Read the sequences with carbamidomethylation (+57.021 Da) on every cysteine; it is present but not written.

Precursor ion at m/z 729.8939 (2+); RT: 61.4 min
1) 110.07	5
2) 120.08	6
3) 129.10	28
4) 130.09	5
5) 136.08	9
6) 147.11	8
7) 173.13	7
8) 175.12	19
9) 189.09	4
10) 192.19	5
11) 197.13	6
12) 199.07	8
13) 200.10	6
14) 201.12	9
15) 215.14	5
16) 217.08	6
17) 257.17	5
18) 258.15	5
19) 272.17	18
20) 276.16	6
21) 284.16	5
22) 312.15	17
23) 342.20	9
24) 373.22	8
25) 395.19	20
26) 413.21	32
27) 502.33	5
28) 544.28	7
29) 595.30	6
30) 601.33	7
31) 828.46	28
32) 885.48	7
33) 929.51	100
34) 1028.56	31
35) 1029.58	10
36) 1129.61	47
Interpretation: ESITVTVQEVTPR
P(correct): 0.99
Chemical formula: C62H107N17O23 | Monoisotopic mass: 1457.7726 Da | Error: +0.5 ppm | Matched intensity: 69% | Backbone bonds with an ion: 9 of 12 | Order not fixed by the main ion series: E1-S2, V7-Q8, E9-V10
Fragment assignments:
173.13 → SI-CO internal
175.12 → y1
189.09 → a2
197.13 → IT-H2O internal
199.07 → b2-H2O
201.12 → SI internal
215.14 → IT internal
217.08 → b2
272.17 → y2
312.15 → b3-H2O
373.22 → y3
413.21 → b4-H2O
601.33 → y5
828.46 → y7
929.51 → y8
1028.56 → y9
1129.61 → y10

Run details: Material from Solanum lycopersicum was analysed. Sample details: strain: Micro-Tom; material: stamens from 10 mm floral buds. For digestion, trypsin was used. The spectra were recorded on Q Exactive.